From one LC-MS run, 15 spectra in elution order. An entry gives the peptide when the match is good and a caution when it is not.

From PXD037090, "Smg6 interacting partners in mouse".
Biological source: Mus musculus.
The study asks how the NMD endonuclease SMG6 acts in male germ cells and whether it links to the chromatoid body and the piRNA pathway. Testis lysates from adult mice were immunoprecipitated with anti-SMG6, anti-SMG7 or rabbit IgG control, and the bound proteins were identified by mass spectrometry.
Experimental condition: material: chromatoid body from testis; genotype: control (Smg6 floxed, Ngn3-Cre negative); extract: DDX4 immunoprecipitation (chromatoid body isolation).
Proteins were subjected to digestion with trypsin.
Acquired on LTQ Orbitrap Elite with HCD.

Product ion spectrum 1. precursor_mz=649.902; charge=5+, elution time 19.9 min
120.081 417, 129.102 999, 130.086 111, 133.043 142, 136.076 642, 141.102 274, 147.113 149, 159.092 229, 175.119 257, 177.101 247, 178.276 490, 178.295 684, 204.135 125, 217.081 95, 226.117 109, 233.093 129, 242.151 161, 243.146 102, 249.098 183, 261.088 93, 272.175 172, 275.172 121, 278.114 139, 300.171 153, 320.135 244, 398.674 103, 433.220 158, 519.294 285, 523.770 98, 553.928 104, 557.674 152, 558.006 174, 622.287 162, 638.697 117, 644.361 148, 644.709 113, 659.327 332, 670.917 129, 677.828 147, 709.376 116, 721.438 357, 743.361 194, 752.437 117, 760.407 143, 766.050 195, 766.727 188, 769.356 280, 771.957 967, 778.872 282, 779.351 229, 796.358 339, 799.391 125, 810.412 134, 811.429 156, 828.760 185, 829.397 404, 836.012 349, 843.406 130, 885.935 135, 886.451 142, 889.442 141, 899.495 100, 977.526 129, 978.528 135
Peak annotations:
ion	m/z
imm(F)	120.081
imm(C(cam))	133.043
imm(Y)	136.076
y1	175.119
b2-NH3	226.117
b2	243.146
b5	622.287
y5	659.327
y12++	743.361
b6	769.356
y13++	778.872
y6-NH3	779.351
y14++	829.397
y15++	885.935
ID: NKDTYFLSSEEC[Carbamidomethyl]ITAGDFQNKHPNIC[Carbamidomethyl]R via the M+1 peak (prob. 90%)
PTMs: carbamidomethylation on C12 and carbamidomethylation on C26
Theoretical neutral mass: 3243.4713 Da
Species: Mus musculus
Measured neutral mass: 3244.474 Da (M+1 peak)
Order not fixed by the main ion series: N1-K2, D3-Y5, L7-C12, G16-H22, P23-C26

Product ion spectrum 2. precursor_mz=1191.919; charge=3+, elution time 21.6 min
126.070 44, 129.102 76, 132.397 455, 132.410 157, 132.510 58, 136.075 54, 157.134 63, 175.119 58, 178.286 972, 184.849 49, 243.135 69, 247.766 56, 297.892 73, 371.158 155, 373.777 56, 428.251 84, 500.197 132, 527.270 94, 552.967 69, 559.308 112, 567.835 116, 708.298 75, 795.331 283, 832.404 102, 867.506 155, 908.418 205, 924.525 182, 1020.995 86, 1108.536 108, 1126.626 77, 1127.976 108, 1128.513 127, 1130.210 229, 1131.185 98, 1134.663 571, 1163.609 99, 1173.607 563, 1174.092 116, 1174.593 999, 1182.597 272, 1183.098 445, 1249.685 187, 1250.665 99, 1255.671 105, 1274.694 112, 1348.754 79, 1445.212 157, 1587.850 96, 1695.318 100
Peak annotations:
ion	m/z
y1-H2O	129.102
imm(Y)	136.075
a2	157.134
y10++	567.835
y7	867.506
y8	924.525
y31+++	1130.210
y10	1134.663
y21++	1163.609
y11	1249.685
y12	1348.754
y26++	1445.212
ID: ALPGTDEPYESSGNKEIDASYVDPLGPQIERPK via the M+1 peak (prob. 60%)
Measured neutral mass: 3572.735 Da (M+1 peak)

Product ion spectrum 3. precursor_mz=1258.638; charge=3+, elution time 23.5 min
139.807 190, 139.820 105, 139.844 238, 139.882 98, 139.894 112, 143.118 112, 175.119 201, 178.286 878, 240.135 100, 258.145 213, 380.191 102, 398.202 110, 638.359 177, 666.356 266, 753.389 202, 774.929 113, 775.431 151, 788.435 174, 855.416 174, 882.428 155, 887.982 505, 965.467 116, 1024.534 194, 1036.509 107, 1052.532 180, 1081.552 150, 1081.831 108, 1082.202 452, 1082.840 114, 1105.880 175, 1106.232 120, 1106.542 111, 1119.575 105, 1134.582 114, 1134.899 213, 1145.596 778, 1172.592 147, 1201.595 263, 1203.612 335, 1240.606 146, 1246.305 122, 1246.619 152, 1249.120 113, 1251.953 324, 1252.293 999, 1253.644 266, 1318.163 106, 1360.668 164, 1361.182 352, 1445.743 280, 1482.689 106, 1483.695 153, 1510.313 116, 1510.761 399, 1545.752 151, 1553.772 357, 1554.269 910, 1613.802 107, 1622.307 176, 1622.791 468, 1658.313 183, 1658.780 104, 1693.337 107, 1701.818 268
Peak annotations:
ion	m/z
a2	143.118
y1	175.119
b3-H2O	240.135
b3	258.145
a7	638.359
b7	666.356
b8	753.389
y12++	774.929
y12++ iso1	775.431
y6	788.435
b9	882.428
y14++	887.982
y17++	1024.534
b11	1052.532
y18++	1081.552
y19++	1145.596
precursor-H2O+++	1251.953
precursor-NH3+++	1252.293
y23++	1360.668
y25++	1445.743
b15	1482.689
b15 iso1	1483.695
y27++	1553.772
y27++ iso1	1554.269
y28-NH3++	1613.802
y28++	1622.307
ID: GLSLSAHSEGLSEVDKNSGEPENTYILRPIFQQR via the M+2 peak (prob. 90%)
PTMs: none
Theoretical neutral mass: 3770.8864 Da
Species: Mus musculus
Measured neutral mass: 3772.892 Da (M+2 peak)
Order not fixed by the main ion series: G1-S3, L4-A6, G10-L11, S12-D15, S18-E20, P21-E22, N23-R28, P29-Q33

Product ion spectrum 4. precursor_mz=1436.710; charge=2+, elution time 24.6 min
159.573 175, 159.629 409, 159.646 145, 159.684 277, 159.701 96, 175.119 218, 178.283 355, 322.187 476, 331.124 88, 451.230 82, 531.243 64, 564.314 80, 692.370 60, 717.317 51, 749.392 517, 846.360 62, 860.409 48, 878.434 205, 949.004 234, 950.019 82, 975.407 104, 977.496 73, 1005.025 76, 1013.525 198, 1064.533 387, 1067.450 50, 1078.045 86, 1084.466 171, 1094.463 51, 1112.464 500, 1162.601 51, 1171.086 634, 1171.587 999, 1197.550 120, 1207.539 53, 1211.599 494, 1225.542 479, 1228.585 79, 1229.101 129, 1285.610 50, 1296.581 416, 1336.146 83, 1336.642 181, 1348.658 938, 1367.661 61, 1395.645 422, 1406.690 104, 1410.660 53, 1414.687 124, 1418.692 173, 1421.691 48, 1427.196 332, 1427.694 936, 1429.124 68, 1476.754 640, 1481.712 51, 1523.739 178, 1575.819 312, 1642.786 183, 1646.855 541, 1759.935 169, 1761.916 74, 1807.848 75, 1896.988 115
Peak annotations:
ion	m/z
y1	175.119
y2	322.187
int TND	331.124
y3	451.230
b5	531.243
y4	564.314
y5	692.370
b6	717.317
y6	749.392
b7	846.360
y7	878.434
y16++	949.004
b8	975.407
y8	977.496
y17++	1013.525
y9	1064.533
y18++	1078.045
a9	1084.466
b9	1112.464
y19++	1171.086
y19++ iso1	1171.587
a10	1197.550
b10-H2O	1207.539
y10	1211.599
b10	1225.542
y20++	1228.585
y21++	1285.610
b11	1296.581
y22++	1336.146
y22++ iso1	1336.642
y11	1348.658
a12	1367.661
b12	1395.645
precursor-H2O++	1427.196
precursor-NH3++	1427.694
y12	1476.754
b13	1523.739
y13	1575.819
b14-H2O	1642.786
y14	1646.855
y15	1759.935
b15	1807.848
y16	1896.988
ID: SLTNDWEEHLAVKHFSVEGQLEFR via the M+1 peak (prob. 99%)
PTMs: none
Theoretical neutral mass: 2870.3988 Da
Species: Mus musculus
Measured neutral mass: 2871.405 Da (M+1 peak)
Order not fixed by the main ion series: S1-L2

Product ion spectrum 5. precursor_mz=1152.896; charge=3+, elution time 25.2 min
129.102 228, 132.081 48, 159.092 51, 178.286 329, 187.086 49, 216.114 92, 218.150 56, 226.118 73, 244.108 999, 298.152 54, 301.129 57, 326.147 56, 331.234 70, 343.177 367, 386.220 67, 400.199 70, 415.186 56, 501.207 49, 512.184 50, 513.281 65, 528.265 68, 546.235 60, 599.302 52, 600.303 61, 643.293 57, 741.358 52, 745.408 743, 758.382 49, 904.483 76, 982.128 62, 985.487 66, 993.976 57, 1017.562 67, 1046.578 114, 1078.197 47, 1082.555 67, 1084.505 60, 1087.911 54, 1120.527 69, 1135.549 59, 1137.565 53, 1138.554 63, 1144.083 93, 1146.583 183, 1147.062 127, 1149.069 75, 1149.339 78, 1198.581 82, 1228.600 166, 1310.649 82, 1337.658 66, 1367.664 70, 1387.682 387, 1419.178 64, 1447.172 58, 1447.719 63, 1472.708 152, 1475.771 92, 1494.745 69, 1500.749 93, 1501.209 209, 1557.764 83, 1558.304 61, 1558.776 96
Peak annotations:
ion	m/z
y1-H2O	129.102
imm(W)	159.092
a2	216.114
y2	218.150
b2	244.108
int PNN	326.147
y3	331.234
b3	343.177
int PSTE	415.186
b5	513.281
int PSTEL	528.265
int PSTELA	599.302
int PEDSTI	643.293
y7	745.408
y18-H2O++	985.487
y10	1046.578
y21-NH3++	1138.554
y21++	1147.062
y22++	1228.600
y13	1387.682
y26++	1472.708
y27++	1501.209
y28++	1557.764
ID: GWVLGPNNYYSFASQQ[Deamidated]QKPEDSTIPSTELAK (prob. 30%); or GWVLGPNNYYSFASQ[Deamidated]QQKPEDSTIPSTELAK (prob. 30%); or GWVLGPNNYYSFASQQQ[Deamidated]KPEDSTIPSTELAK (prob. 25%)
Species: Mus musculus
Measured neutral mass: 3455.666 Da

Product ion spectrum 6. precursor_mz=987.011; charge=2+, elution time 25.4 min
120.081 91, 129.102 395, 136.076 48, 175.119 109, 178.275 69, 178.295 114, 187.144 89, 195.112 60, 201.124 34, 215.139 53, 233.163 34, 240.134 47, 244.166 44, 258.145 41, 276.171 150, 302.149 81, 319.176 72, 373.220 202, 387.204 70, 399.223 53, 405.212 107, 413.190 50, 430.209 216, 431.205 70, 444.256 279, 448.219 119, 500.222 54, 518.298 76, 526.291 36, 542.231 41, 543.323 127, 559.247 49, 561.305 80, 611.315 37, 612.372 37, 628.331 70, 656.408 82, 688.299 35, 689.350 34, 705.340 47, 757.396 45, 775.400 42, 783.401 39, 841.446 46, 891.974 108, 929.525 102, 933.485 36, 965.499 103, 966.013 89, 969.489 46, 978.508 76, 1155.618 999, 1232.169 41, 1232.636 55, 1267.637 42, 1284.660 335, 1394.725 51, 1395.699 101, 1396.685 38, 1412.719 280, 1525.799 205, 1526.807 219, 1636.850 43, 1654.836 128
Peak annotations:
ion	m/z
imm(F)	120.081
y1	175.119
int KE-H2O	240.134
int KE	258.145
b2-NH3	302.149
b2	319.176
y3	373.220
int C[Carbamidomethyl]II	387.204
b3-H2O	430.209
y4	444.256
b3	448.219
y5	543.323
b4	561.305
y6	656.408
y15++	891.974
y8	929.525
y10	1155.618
y11-NH3	1267.637
y11	1284.660
y12-NH3	1395.699
y12	1412.719
y13	1525.799
y13 iso1	1526.807
y14-H2O	1636.850
y14	1654.836
ID: [Carbamyl]-FKELQEPEC[Carbamidomethyl]IIVAPTR (prob. 80%)
Measured neutral mass: 1972.007 Da

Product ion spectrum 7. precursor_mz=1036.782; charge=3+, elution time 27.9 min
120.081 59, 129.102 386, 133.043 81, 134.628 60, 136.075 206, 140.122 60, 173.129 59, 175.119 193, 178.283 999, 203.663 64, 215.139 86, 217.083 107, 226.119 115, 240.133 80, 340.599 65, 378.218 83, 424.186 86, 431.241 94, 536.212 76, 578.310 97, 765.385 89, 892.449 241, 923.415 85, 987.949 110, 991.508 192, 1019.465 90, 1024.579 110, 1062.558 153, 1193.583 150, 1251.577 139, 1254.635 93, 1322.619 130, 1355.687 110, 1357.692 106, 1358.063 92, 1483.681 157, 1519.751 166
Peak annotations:
ion	m/z
imm(F)	120.081
imm(C(cam))	133.043
y1	175.119
b2	217.083
y7	892.449
y8	991.508
y9	1062.558
y10	1193.583
y11	1322.619
ID: SEC[Carbamidomethyl]SQASC[Carbamidomethyl]TESKSEVDEMAVQLDDVFR via the M+1 peak (prob. 90%)
PTMs: carbamidomethylation on C3 and carbamidomethylation on C8
Theoretical neutral mass: 3106.3165 Da
Species: Mus musculus
Measured neutral mass: 3107.324 Da (M+1 peak)
Order not fixed by the main ion series: S1-E2, C3-D16, Q21-F26

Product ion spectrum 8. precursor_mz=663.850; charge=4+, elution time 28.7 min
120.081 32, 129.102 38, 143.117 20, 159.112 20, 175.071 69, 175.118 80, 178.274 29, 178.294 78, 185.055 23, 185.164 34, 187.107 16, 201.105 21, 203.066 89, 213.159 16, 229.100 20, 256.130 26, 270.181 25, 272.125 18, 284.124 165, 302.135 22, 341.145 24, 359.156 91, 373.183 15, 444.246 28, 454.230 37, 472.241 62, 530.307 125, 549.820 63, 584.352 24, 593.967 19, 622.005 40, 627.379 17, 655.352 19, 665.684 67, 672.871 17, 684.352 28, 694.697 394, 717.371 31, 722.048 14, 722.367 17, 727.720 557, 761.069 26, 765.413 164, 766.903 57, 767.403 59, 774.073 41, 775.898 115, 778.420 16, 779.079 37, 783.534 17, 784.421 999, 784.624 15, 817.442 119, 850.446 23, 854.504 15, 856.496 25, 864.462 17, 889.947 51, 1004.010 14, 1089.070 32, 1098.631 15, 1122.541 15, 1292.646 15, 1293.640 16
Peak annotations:
ion	m/z
imm(F)	120.081
int SV-CO	159.112
a2	175.071
y1	175.118
b2-H2O	185.055
int LV-CO	185.164
int SV	187.107
b2	203.066
int LV	213.159
int VGL	270.181
b3-H2O	284.124
b3	302.135
b4-H2O	341.145
b4	359.156
a5	444.246
b5-H2O	454.230
b5	472.241
y9++	530.307
y5	584.352
y16+++	622.005
y17+++	665.684
y12++	672.871
y18+++	694.697
y19+++	727.720
y20+++	765.413
y14++	766.903
y14++ iso1	767.403
y21+++	784.421
y22+++	817.442
ID: DSVGLVSMFR[Dimethyl]GMGLDTAFRPPSKR (prob. 80%)
Measured neutral mass: 2651.371 Da

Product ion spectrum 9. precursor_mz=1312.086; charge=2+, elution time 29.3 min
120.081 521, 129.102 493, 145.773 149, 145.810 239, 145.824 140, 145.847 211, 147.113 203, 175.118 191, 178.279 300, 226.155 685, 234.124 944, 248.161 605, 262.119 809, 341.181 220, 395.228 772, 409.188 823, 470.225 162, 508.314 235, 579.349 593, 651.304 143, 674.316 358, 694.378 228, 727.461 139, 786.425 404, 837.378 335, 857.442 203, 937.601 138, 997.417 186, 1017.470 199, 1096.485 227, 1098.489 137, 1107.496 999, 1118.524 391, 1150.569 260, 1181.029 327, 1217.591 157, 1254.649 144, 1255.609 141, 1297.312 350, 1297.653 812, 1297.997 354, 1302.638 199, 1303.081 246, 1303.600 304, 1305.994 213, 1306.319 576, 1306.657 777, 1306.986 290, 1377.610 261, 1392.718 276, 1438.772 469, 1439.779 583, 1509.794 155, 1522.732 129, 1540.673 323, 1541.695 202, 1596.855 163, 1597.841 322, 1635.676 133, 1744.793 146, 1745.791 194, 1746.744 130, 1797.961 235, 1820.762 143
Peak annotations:
ion	m/z
imm(F)	120.081
y1-H2O	129.102
y1	147.113
int PK	226.155
a2	234.124
y2	248.161
b2	262.119
int PKD	341.181
y3	395.228
b3	409.188
int PKDE	470.225
y4	508.314
y5	579.349
int PKDEGF	674.316
y6	694.378
y7	857.442
y8	1017.470
y18-H2O++	1098.489
y18++	1107.496
y9	1118.524
y19++	1181.029
y10	1217.591
precursor-NH3++	1303.081
y11	1377.610
y12	1540.673
ID: NFFPKDEGFYC[Carbamidomethyl]VTC[Carbamidomethyl]YDALFTK via the M+1 peak (prob. 99%)
PTMs: carbamidomethylation on C11 and carbamidomethylation on C14
Theoretical neutral mass: 2621.1607 Da
Species: Mus musculus
Measured neutral mass: 2622.157 Da (M+1 peak)
Order not fixed by the main ion series: N1-F2, P4-F9

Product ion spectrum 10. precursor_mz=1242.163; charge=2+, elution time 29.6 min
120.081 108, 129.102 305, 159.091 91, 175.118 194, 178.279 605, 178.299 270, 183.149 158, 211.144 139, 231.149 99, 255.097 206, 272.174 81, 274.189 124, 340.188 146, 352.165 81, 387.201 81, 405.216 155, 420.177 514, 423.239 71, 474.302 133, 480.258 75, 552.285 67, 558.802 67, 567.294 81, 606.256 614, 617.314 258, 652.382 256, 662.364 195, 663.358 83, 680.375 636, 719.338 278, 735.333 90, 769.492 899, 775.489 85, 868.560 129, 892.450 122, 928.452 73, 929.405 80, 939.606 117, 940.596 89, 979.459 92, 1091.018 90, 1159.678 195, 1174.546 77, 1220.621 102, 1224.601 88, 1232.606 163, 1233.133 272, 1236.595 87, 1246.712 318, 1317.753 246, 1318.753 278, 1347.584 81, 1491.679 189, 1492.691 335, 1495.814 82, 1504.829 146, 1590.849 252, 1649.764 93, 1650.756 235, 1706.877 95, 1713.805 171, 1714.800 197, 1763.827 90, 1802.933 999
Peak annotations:
ion	m/z
imm(F)	120.081
imm(W)	159.091
y1	175.118
int LP-CO	183.149
int LP	211.144
y2	274.189
int FFG	352.165
b3	423.239
y4	474.302
b4	480.258
b5	567.294
a6	652.382
b6-H2O	662.364
b6-NH3	663.358
b6	680.375
y7	769.492
y8	868.560
b8	892.450
y9	939.606
y11	1159.678
precursor-NH3++	1233.133
b11	1236.595
y12	1246.712
y13	1317.753
y13 iso1	1318.753
y15	1590.849
b16	1713.805
b16 iso1	1714.800
y17	1802.933
ID: KFFGSLPDSWASGYAVPVVTVVR via the M+1 peak (prob. 99%)
PTMs: none
Theoretical neutral mass: 2481.3056 Da
Species: Mus musculus
Measured neutral mass: 2482.311 Da (M+1 peak)
Order not fixed by the main ion series: K1-F3, P7-D8, S9-W10, G13-Y14, P17-V19, T20-V21

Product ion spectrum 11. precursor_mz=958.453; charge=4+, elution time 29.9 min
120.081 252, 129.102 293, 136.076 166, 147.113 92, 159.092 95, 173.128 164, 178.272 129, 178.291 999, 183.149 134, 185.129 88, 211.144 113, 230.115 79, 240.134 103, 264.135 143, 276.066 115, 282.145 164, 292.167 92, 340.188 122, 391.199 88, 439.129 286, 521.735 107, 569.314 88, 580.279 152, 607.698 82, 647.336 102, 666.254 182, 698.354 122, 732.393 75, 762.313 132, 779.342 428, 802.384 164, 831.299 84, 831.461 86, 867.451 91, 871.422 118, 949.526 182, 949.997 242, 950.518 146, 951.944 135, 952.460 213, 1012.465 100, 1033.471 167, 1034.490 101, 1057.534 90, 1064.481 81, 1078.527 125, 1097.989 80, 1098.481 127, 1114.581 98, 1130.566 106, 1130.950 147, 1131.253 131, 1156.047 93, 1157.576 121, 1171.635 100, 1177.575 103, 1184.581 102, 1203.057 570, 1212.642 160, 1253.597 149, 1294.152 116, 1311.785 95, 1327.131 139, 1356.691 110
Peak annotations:
ion	m/z
imm(F)	120.081
y1-H2O	129.102
imm(Y)	136.076
y1	147.113
b2	276.066
int PLE	340.188
int YIN	391.199
b3	439.129
y4	569.314
b5	666.254
y5	698.354
b6-NH3	762.313
b6	779.342
y20+++	802.384
y16++	951.944
y17++	1033.471
y18++	1097.989
b10	1177.575
y20++	1203.057
y21++	1253.597
y22++	1327.131
ID: C[Carbamidomethyl]DYINIPTTVFTPLEYGC[Carbamidomethyl]C[Carbamidomethyl]GLSEEKAIEMYKK via the M+1 peak (prob. 90%)
PTMs: carbamidomethylation on C1, carbamidomethylation on C18 and carbamidomethylation on C19
Theoretical neutral mass: 3828.7759 Da
Species: Mus musculus
Measured neutral mass: 3829.783 Da (M+1 peak)
Order not fixed by the main ion series: C1-D2, I4-N5, P7-V10, P13-L14, G17-I27, M29-K31

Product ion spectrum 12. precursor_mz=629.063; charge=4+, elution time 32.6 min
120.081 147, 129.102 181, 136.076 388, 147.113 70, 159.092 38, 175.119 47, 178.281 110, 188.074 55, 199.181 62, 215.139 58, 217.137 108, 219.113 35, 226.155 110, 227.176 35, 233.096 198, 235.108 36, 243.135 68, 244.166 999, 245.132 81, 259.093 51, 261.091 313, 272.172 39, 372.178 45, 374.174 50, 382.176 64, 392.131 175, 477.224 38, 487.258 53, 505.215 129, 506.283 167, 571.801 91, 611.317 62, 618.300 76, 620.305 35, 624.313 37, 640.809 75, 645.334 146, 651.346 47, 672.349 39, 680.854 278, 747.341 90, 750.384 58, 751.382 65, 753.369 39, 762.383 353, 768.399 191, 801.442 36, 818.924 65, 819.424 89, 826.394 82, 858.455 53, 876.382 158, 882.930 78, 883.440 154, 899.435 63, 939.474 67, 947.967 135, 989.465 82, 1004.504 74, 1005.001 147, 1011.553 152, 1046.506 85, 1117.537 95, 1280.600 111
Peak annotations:
ion	m/z
imm(F)	120.081
y1-H2O	129.102
imm(Y)	136.076
y1	147.113
int LI-CO	199.181
int IE-CO	215.139
int ML-CO	217.137
int AF	219.113
y2-H2O	226.155
int LI	227.176
a2	233.096
int YA	235.108
int IE	243.135
y2	244.166
int ML	245.132
int EE	259.093
b2	261.091
int IEE	372.178
int EML	374.174
int YAF	382.176
b3	392.131
int EMLI	487.258
b4	505.215
y9++	506.283
y10++	571.801
b5	618.300
precursor-H2O++++	624.313
y11++	645.334
y12-NH3++	672.349
y12++	680.854
b6	747.341
y19+++	751.382
y13-H2O++	753.369
y13++	762.383
y14++	818.924
y14++ iso1	819.424
b7	876.382
y15++	883.440
b15++	899.435
y16++	947.967
b8	989.465
y17++	1004.504
y17++ iso1	1005.001
y9	1011.553
ID: MEMLIEELYAFMPAKNNKDPK via the M+1 peak (prob. 99%)
PTMs: none
Theoretical neutral mass: 2511.2212 Da
Species: Mus musculus
Measured neutral mass: 2512.223 Da (M+1 peak)
Order not fixed by the main ion series: M1-E2, P13-K15, N16-D19

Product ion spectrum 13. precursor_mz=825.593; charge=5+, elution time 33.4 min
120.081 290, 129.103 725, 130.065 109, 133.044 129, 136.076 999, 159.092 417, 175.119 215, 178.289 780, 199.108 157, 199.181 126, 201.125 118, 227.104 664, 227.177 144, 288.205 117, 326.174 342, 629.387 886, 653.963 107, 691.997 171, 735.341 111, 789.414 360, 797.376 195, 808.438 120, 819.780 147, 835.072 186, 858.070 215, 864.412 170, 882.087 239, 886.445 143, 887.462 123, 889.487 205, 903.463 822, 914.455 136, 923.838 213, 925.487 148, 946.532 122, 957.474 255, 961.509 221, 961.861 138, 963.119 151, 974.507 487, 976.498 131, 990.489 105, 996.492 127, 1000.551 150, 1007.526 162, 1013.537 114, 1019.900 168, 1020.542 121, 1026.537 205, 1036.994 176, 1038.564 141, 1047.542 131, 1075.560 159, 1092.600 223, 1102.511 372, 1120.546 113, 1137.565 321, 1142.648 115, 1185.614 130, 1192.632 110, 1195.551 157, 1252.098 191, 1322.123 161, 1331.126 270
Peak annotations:
ion	m/z
a1	133.044
imm(Y)	136.076
imm(W)	159.092
y1	175.119
int PE-CO	199.108
int LL-CO	199.181
int LS	201.125
int PE	227.104
int LL	227.177
y2	288.205
int PEV	326.174
y5	629.387
b17+++	653.963
b19+++	735.341
y6	789.414
b20+++	797.376
b21+++	835.072
y7-NH3	886.445
y7	903.463
y8-NH3	957.474
b25+++	963.119
y8	974.507
b18++	1036.994
b19++	1102.511
y9-NH3	1120.546
y9	1137.565
b20++	1195.551
b21++	1252.098
b23-H2O++	1322.123
b23++	1331.126
ID: C[Carbamidomethyl]SEEGKVSSEEEKTEHLLMWLSAPEVYANC[Carbamidomethyl]PMLLR via the M+1 peak (prob. 90%)
PTMs: carbamidomethylation on C1 and carbamidomethylation on C30
Theoretical neutral mass: 4121.9207 Da
Species: Mus musculus
Measured neutral mass: 4122.929 Da (M+1 peak)
Order not fixed by the main ion series: C1-L17, S22-A23, P24-E25, P31-L33

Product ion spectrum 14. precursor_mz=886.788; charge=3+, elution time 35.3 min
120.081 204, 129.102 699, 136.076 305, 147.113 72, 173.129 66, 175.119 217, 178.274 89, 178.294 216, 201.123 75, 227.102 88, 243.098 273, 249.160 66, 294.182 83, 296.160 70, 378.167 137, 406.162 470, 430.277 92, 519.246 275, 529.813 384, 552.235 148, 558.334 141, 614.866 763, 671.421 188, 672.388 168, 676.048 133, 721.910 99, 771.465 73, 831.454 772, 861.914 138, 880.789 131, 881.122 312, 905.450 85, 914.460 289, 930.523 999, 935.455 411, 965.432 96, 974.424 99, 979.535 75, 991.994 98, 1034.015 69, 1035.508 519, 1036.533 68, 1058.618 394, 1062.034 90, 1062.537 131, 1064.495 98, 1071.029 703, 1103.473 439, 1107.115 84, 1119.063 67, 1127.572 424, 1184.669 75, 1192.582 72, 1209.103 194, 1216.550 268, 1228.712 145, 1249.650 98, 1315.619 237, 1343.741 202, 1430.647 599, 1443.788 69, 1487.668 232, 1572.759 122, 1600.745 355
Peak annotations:
ion	m/z
imm(F)	120.081
y1	175.119
y4	430.277
y9++	529.813
b9++	552.235
y5	558.334
y11++	614.866
y6	671.421
y12++	672.388
y13++	721.910
y7	831.454
precursor-H2O+++	880.789
precursor-NH3+++	881.122
b16-H2O++	905.450
b16++	914.460
y8	930.523
b8	974.424
y9	1058.618
b9	1103.473
b10	1216.550
y11	1228.712
y22++	1249.650
b11	1315.619
y12	1343.741
b12	1430.647
b13	1487.668
a14	1572.759
b14	1600.745
ID: C[Carbamidomethyl]VFQ[Ammonia-loss]DRGQELVDGLKVC[Carbamidomethyl]LQAALR (prob. 35%); or C[Carbamidomethyl]VFQDRGQ[Ammonia-loss]ELVDGLKVC[Carbamidomethyl]LQAALR (prob. 35%)
Measured neutral mass: 2657.342 Da

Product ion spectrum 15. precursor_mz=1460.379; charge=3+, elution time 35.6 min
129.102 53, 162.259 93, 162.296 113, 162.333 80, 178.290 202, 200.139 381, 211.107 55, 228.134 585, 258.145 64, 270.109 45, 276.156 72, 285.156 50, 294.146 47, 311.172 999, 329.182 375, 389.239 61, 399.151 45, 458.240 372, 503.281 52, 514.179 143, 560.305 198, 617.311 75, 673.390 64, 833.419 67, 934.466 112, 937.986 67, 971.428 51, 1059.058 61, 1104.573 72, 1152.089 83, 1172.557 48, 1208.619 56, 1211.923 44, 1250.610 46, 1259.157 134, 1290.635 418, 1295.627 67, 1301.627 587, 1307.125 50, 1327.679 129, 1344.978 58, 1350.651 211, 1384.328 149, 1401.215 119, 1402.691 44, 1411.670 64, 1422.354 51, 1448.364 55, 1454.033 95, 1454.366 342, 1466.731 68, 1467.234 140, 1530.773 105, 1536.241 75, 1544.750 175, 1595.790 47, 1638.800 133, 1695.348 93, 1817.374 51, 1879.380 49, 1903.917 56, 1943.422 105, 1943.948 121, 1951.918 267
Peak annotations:
ion	m/z
y1-H2O	129.102
a2	200.139
b2-NH3	211.107
b2	228.134
y2-H2O	258.145
int PGD	270.109
y2	276.156
int IGN	285.156
b3-H2O	311.172
b3	329.182
y3	389.239
int PGDE	399.151
b4-H2O	458.240
y4	503.281
int PGDED	514.179
y5	560.305
y11++	617.311
y6	673.390
y7	833.419
y8	934.466
y17++	937.986
y19++	1059.058
y10	1104.573
y21++	1152.089
y22++	1208.619
y23++	1259.157
y12	1290.635
y24++	1327.679
y36+++	1350.651
y37+++	1384.328
y25++	1401.215
precursor-H2O+++	1454.033
precursor-NH3+++	1454.366
y26++	1466.731
y26++ iso1	1467.234
y27++	1530.773
b27-NH3++	1536.241
b27++	1544.750
y29++	1638.800
y30++	1695.348
y32++	1817.374
y35-NH3++	1943.422
ID: NLTFPGDEDLSEKMFHTLGELETVRLDGEGITC[Carbamidomethyl]IGNLEK via the M+1 peak (prob. 99%)
PTMs: carbamidomethylation on C33
Theoretical neutral mass: 4377.1145 Da
Species: Mus musculus
Measured neutral mass: 4378.115 Da (M+1 peak)
Order not fixed by the main ion series: N1-L2, F4-D7, E8-D9, S11-E12, G19-E20, L21-E22, T23-D27, G30-I31, E38-K39